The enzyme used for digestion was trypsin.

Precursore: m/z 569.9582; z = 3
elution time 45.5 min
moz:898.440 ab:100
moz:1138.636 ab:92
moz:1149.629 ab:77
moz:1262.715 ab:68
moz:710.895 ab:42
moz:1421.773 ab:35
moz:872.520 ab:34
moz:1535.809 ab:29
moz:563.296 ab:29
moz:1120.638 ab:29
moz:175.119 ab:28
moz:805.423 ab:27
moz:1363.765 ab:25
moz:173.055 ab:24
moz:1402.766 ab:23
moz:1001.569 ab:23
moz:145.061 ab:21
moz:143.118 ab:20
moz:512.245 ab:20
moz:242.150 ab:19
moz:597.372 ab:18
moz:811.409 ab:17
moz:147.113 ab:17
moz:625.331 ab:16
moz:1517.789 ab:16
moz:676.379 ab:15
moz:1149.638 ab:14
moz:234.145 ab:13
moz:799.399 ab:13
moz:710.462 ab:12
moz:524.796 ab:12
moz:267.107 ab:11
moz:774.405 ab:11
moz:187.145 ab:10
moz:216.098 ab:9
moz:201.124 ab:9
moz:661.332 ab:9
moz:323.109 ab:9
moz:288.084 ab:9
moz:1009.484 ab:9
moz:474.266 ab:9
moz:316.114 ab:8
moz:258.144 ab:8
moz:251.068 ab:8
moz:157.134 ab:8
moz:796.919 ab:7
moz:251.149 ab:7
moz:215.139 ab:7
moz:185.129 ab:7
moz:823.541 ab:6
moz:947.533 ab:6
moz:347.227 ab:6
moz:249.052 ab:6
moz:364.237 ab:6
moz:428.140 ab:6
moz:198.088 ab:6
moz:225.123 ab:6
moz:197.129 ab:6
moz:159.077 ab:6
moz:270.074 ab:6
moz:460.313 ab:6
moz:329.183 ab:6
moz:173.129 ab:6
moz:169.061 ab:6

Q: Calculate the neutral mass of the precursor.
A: 1706.853 Da, calculated as (m/z − 1.00728) × 3.

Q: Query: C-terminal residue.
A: It is arginine (R).

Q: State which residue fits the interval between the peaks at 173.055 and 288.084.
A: They sit 115.029 apart, and that matches aspartate (D) (residue mass 115.027).

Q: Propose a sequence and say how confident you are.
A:
1) DGDGTITTK[Methyl]ELGTVMR (0.90)

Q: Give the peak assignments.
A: 175.119: y1; 563.296: y5; 676.379: y6; 805.423: y7; 947.533: y8; 474.266: y8^2; 524.796: y9^2; 1149.629: y10; 1262.715: y11; 1363.765: y12; 710.895: y13^2; 1535.809: y14; 796.919: y15^2; 173.055: b2; 288.084: b3; 1402.766: y13-H2O; 1517.789: y14-H2O; 270.074: b3-H2O; 428.140: b5-H2O; 145.061: a2; 159.077: internal-GT; 173.129: internal-TV-CO; 187.145: internal-TI-CO; 197.129: internal-TI-H2O; 201.124: internal-TV; 215.139: internal-TI; 258.144: internal-GTV